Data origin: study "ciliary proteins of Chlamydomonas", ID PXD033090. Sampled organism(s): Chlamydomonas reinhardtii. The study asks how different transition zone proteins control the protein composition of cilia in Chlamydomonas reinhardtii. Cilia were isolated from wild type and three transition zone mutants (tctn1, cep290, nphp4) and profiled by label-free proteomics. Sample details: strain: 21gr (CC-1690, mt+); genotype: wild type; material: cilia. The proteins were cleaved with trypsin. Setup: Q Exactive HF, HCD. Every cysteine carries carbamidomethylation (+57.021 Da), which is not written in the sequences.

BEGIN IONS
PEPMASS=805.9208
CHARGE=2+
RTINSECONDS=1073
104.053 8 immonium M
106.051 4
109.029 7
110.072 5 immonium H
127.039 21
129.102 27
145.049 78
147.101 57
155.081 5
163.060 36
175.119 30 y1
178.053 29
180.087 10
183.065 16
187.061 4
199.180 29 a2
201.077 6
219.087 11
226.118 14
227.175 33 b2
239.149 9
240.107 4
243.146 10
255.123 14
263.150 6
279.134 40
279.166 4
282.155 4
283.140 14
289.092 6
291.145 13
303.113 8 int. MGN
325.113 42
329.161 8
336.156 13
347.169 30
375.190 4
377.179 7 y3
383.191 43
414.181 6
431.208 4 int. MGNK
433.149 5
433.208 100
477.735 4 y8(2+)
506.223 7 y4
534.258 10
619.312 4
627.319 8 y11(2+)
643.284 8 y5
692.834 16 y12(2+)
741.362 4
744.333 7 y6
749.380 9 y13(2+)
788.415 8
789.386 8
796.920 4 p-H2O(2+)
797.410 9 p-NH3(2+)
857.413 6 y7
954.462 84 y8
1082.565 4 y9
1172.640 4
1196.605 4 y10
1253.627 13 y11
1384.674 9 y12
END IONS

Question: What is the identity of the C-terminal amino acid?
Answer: R (arginine).

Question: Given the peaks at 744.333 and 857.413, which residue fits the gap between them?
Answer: A residue mass of 113.084, that of leucine or isoleucine (L/I), matches the observed gap of 113.080.

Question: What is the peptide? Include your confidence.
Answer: ILMGNKPLTHESDR
Estimated confidence: confident